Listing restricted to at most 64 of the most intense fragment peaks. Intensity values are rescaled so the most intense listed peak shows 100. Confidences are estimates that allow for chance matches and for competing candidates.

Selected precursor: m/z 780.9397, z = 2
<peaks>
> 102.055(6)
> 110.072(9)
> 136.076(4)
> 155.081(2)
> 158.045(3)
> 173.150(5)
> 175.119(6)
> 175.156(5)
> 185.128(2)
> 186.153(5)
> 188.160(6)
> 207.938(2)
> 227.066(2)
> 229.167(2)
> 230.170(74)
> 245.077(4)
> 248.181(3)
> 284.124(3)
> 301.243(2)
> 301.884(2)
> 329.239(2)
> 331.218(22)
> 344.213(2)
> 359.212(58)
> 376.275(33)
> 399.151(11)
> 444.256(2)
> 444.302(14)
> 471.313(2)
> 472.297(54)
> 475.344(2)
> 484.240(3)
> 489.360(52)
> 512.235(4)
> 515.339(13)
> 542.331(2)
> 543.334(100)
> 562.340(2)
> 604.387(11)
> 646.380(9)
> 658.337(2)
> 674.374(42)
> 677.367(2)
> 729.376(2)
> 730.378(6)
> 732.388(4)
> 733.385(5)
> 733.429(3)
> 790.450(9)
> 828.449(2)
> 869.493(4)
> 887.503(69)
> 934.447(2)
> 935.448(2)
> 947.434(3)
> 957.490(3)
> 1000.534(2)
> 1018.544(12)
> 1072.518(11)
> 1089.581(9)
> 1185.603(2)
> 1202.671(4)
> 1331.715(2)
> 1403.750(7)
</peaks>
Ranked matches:
  (tmt)-ELAMPGEDLK(tmt)	0.99
Theoretical neutral mass: 1559.8635 Da
Precursor error: +0.9 ppm
Cleavages seen: 9 of 9
From protein: Elongation factor Tu, mitochondrial (Tufm, Q8BFR5)
Protein positions: 396-405
Species: Mus musculus
Precursor neutral mass: 1559.865 Da
Order not shown by the fragments: none
Labelled peaks:
ion	m/z
y1	376.275
y2	489.360
y3	604.387
y4	733.429
y5	790.450
y6	887.503
y6++	444.256
y7	1018.544
y8	1089.581
y9	1202.671
b1	359.212
b2	472.297
b3	543.334
b4	674.374
b6	828.449
b7	957.490
b8	1072.518
b9	1185.603
y6-H2O	869.493
y7-H2O	1000.534
a1	331.218
a2	444.302
a3	515.339
a4	646.380
int PG	155.081
int LA	185.128
int ED-H2O	227.066
int ED	245.077
int PGE	284.124
int PGED	399.151
int PGEDL	512.235
Imm-E	102.055
tag ion	230.170

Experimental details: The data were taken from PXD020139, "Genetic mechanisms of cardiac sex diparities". Species sampled: Mus musculus. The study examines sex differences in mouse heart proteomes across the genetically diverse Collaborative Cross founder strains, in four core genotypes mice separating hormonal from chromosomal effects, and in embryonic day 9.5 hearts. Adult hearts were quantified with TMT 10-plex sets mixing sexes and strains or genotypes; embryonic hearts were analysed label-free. The sample: material: heart; mixed conditions: sexes and strains or genotypes in one TMT set; fraction: 3. Proteins were digested with trypsin. Tandem mass spectra were obtained on Q Exactive HF by means of HCD fragmentation.